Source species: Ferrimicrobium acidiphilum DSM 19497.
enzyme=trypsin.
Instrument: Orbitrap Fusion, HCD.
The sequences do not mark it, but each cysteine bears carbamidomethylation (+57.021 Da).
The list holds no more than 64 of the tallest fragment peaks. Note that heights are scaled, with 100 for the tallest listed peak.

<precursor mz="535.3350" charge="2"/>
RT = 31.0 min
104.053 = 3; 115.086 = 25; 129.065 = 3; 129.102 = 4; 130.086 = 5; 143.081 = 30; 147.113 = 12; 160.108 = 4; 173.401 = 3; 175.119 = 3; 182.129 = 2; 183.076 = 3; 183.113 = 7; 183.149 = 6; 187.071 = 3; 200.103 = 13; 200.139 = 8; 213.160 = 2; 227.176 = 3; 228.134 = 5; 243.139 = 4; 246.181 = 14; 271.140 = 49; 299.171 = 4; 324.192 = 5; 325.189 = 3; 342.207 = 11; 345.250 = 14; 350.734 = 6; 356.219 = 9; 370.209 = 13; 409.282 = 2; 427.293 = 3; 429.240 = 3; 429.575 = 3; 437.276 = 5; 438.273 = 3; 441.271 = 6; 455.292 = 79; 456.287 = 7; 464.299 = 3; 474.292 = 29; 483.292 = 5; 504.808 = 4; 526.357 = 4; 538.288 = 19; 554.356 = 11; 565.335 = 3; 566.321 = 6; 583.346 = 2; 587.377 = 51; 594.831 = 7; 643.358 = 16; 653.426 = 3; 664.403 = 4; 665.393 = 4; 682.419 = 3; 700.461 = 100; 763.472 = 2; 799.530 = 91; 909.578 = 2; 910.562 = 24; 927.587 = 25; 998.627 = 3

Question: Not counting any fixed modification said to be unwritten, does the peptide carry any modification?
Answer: None to report.

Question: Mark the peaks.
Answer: 147.113 (y1 +K); 246.181 (y2 +V); 345.250 (y3 +V); 474.292 (y4 +E); 587.377 (y5 +L); 700.461 (y6 +L); 350.734 (y6²⁺); 799.530 (y7 +V); 927.587 (y8 +Q); 464.299 (y8²⁺); 998.627 (y9 +A); 143.081 (b2 +AA); 271.140 (b3 +Q); 370.209 (b4 +V); 483.292 (b5 +L); 129.102 (y1-H2O); 130.086 (y1-NH3); 909.578 (y8-H2O); 910.562 (y8-NH3); 455.292 (y8-H2O²⁺); 115.086 (a2); 200.103 (internal AQ); 200.139 (internal QV-CO); 213.160 (internal VL); 227.176 (internal LL); 228.134 (internal QV); 299.171 (internal AQV); 356.219 (internal LLE); 441.271 (internal LEVV)

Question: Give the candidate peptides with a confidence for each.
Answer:
1. AAQVLLEVVK | near certain, 99%

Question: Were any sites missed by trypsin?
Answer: Count: 0.

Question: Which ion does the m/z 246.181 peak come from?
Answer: The peak at m/z 246.181 is y2: the last 2 residues (VK), charge 1+.

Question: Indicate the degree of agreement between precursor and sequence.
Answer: Referenced to the computed m/z of 535.3344, the error is +1.1 ppm.

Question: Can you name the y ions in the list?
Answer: y1, y2, y3, y4, y5, y6, y7, y8 and y9.